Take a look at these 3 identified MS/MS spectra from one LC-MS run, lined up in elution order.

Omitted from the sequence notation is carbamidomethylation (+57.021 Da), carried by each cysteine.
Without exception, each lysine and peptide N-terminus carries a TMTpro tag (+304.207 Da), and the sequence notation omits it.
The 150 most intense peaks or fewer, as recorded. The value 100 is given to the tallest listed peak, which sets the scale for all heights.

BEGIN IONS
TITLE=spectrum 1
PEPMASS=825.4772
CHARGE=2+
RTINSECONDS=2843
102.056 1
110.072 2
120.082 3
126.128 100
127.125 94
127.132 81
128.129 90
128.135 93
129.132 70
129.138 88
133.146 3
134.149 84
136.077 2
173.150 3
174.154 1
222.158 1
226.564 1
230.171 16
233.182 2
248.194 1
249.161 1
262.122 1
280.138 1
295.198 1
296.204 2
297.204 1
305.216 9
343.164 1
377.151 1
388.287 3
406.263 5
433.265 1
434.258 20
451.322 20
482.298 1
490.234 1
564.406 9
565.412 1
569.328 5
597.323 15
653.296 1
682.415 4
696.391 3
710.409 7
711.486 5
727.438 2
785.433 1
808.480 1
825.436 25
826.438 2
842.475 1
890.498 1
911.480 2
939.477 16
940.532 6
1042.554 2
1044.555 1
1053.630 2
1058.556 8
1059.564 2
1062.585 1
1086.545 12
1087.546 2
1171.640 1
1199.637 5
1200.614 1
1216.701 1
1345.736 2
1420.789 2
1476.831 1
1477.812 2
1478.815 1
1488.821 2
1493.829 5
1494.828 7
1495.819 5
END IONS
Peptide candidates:
1. EYLDNFIK (prob. 0.99)
Calculated mass: 1648.9322 Da
Intensity explained: 88%
Order not shown by the fragments: D4-N5
Ion assignments: [(102.06, "Imm-E"), (120.08, "Imm-F"), (126.13, "reporter ion"), (127.13, "reporter ion"), (127.13, "reporter ion"), (128.13, "reporter ion"), (128.14, "reporter ion"), (129.13, "reporter ion"), (129.14, "reporter ion"), (133.15, "reporter ion"), (134.15, "reporter ion"), (136.08, "Imm-Y"), (262.12, "internal NF"), (305.22, "tag ion"), (343.16, "internal LDN"), (406.26, "a1"), (434.26, "b1"), (451.32, "y1"), (490.23, "internal LDNF"), (564.41, "y2"), (565.41, "y2 iso1"), (569.33, "a2"), (597.32, "b2"), (682.42, "a3"), (710.41, "b3"), (911.48, "a5"), (939.48, "b5"), (1053.63, "y6"), (1058.56, "a6"), (1059.56, "a6 iso1"), (1086.55, "b6"), (1087.55, "b6 iso1"), (1171.64, "a7"), (1199.64, "b7"), (1216.70, "y7")]

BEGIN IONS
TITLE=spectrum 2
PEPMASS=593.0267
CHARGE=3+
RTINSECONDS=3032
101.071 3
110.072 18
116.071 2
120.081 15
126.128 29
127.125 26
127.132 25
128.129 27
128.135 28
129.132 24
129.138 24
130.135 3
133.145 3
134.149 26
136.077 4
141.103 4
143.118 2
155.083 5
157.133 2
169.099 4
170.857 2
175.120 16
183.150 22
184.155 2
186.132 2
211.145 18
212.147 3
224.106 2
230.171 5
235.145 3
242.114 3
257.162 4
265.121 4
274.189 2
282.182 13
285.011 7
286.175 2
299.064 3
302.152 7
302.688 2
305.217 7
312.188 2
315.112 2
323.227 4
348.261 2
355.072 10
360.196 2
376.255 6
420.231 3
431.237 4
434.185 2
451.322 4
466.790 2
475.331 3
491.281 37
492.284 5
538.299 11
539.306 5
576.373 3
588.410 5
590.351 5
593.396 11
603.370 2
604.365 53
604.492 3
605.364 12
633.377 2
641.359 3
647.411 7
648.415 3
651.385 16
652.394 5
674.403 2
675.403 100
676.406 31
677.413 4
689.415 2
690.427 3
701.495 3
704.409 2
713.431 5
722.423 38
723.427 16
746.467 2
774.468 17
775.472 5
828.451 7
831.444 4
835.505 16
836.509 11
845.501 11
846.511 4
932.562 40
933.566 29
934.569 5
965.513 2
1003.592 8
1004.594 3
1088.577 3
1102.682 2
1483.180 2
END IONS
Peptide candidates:
1. ADLAVAPLAITYVR (prob. 0.99)
Calculated mass: 1776.0470 Da
Intensity explained: 82%
Order not shown by the fragments: T11-Y12
Ion assignments: [(126.13, "reporter ion"), (127.13, "reporter ion"), (127.13, "reporter ion"), (128.13, "reporter ion"), (128.14, "reporter ion"), (129.13, "reporter ion"), (129.14, "reporter ion"), (130.14, "reporter ion"), (133.15, "reporter ion"), (134.15, "reporter ion"), (136.08, "Imm-Y"), (141.10, "internal AP-CO"), (169.10, "internal AP"), (175.12, "y1"), (183.15, "internal PL-CO"), (184.16, "internal PL-CO iso1"), (211.15, "internal PL"), (212.15, "internal PL iso1"), (257.16, "y2-NH3"), (265.12, "internal TY"), (274.19, "y2"), (282.18, "internal APL"), (286.18, "internal AIT"), (305.22, "tag ion"), (348.26, "a1"), (376.26, "b1"), (420.23, "y3-NH3"), (466.79, "y8(2+)"), (491.28, "b2"), (492.28, "b2 iso1"), (538.30, "y4"), (539.31, "y4 iso1"), (576.37, "a3"), (604.37, "b3"), (605.36, "b3 iso1"), (633.38, "y5-H2O"), (647.41, "a4"), (648.42, "a4 iso1"), (651.39, "y5"), (652.39, "y5 iso1"), (675.40, "b4"), (676.41, "b4 iso1"), (677.41, "b4 iso2"), (704.41, "y6-H2O"), (722.42, "y6"), (723.43, "y6 iso1"), (774.47, "b5"), (775.47, "b5 iso1"), (835.51, "y7"), (836.51, "y7 iso1"), (845.50, "b6"), (846.51, "b6 iso1"), (932.56, "y8"), (933.57, "y8 iso1"), (934.57, "y8 iso2"), (1003.59, "y9"), (1004.59, "y9 iso1"), (1102.68, "y10")]

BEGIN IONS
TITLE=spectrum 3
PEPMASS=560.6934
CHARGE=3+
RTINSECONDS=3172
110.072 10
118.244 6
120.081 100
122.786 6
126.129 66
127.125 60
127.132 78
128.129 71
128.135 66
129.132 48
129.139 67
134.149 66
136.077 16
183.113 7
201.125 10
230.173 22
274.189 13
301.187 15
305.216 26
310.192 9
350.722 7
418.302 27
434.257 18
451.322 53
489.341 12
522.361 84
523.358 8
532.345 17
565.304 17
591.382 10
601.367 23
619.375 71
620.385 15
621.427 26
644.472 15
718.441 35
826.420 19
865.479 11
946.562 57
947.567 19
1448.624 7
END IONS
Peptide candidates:
1. INSVLDIVAK (prob. 0.99)
Calculated mass: 1679.0479 Da
Intensity explained: 74%
Order not shown by the fragments: L5-D6
Ion assignments: [(126.13, "reporter ion"), (127.13, "reporter ion"), (127.13, "reporter ion"), (128.13, "reporter ion"), (128.14, "reporter ion"), (129.13, "reporter ion"), (129.14, "reporter ion"), (134.15, "reporter ion"), (305.22, "tag ion"), (418.30, "b1"), (451.32, "y1"), (522.36, "y2"), (532.35, "b2"), (591.38, "a3"), (601.37, "b3-H2O"), (619.38, "b3"), (621.43, "y3"), (718.44, "b4"), (946.56, "b6"), (947.57, "b6 iso1")]

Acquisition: The sample under study is from Mus musculus. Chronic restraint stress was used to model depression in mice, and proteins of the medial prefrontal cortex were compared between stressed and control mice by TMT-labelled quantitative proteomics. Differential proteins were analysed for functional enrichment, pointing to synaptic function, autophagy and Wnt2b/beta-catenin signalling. Conditions of this sample: material: medial prefrontal cortex. Enzyme used for proteolysis: trypsin. Measured on Orbitrap Fusion Lumos.